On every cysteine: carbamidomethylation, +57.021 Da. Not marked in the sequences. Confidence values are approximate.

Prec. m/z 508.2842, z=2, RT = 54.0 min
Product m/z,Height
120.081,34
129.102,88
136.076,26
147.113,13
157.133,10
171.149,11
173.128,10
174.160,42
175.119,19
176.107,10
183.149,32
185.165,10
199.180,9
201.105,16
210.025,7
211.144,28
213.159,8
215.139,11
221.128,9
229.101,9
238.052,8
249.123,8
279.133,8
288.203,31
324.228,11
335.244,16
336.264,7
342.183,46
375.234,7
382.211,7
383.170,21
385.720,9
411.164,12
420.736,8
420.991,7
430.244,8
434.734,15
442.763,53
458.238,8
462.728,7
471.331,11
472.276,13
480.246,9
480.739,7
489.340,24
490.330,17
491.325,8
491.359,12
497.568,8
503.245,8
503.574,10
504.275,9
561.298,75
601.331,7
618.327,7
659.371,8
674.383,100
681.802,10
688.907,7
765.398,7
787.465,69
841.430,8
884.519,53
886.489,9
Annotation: y1+ = 175.119 | y2+ = 288.203 | y4+ = 504.275 | y5+ = 561.298 | y6+ = 674.383 | y7+ = 787.465 | y8+ = 884.519 | y8++ = 442.763 | b2+ = 229.101 | b3+ = 342.183 | y7-NH3++ = 385.720 | a2+ = 201.105 | int PL-CO = 183.149 | int PL = 211.144 | int PLL = 324.228
Sequence: MPLLGSEIR
Estimated confidence: 99%
Modified residues: none | Formula: C44H78N12O13S | Mass error: +0.6 ppm | Matched intensity: 47% | Bond coverage: 7 of 8 | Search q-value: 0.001 | Residues the ladder does not order: S6-E7

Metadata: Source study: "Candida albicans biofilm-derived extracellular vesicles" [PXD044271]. The material is from Candida albicans. Sample conditions: strain: SC5314; material: biofilm-derived extracellular vesicles; medium: RPMI 1640 with HEPES; time: 48 h biofilm growth. Digest: trypsin. For these measurements the instrument was Q Exactive HF.